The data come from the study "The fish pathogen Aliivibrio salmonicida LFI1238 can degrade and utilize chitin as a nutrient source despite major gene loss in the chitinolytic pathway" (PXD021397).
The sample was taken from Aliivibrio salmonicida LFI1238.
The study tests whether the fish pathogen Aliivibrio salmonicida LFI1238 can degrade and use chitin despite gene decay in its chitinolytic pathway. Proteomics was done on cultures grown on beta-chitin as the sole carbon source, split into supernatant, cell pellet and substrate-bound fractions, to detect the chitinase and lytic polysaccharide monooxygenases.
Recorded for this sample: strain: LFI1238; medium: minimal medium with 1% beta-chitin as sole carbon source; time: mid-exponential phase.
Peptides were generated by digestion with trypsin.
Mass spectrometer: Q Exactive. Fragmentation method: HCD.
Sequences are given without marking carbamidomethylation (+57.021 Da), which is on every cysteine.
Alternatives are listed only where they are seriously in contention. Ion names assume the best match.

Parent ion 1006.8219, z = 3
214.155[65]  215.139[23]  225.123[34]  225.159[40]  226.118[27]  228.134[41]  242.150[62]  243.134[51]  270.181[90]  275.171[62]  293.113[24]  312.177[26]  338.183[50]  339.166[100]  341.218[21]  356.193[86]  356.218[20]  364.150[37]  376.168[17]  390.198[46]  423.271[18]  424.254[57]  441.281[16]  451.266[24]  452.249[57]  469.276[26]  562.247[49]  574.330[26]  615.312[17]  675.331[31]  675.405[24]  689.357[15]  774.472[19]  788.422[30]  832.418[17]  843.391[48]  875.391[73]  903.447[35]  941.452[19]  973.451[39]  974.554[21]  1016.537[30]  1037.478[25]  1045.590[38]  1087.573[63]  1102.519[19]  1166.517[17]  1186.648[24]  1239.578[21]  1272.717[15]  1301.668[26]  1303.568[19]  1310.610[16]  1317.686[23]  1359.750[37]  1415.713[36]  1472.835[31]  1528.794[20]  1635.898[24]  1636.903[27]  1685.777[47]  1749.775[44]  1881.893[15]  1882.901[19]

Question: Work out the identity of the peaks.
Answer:
275.171: y_3
390.198: y_4
562.247: y_6
675.331: y_7
788.422: y_8
1166.517: y_11
1303.568: y_12
1749.775: y_16
875.391: y_16++
973.451: y_18++
1037.478: y_20++
242.150: b_2
356.193: b_3
469.276: b_4
832.418: b_7
1102.519: y_11-CH4SO
1239.578: y_12-CH4SO
1310.610: y_13-CH4SO
1685.777: y_16-CH4SO
843.391: y_16-CH4SO++
1881.893: y_18-CH4SO
941.452: y_18-CH4SO++
225.123: b_2-NH3
338.183: b_3-H2O
339.166: b_3-NH3
451.266: b_4-H2O
452.249: b_4-NH3
615.312: b_5-NH3
214.155: a_2
441.281: a_4
226.118: internal-GAP
228.134: internal-IN
293.113: internal-YE
341.218: internal-INI
364.150: internal-YEA
376.168: internal-PMF
1882.901: y_18-CH4SO M+1

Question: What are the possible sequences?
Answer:
- QINIYEALGAPVPMFAHCAM(+15.99)ILGDDGAK: very high

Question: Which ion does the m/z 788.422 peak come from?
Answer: The identity of the m/z 788.422 peak is y_8: the last 8 residues (ILGDDGAK), charge 1+.

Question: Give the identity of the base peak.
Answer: Peak m/z 339.166 -> b_3-NH3: the first 3 residues (QIN), charge 1+ after loss of ammonia.

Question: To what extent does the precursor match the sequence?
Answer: Calculated m/z 1006.8223 implies an error of -0.3 ppm.

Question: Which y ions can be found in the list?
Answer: y3, y4, y6, y7, y8, y11, y12, y16, y18 and y20.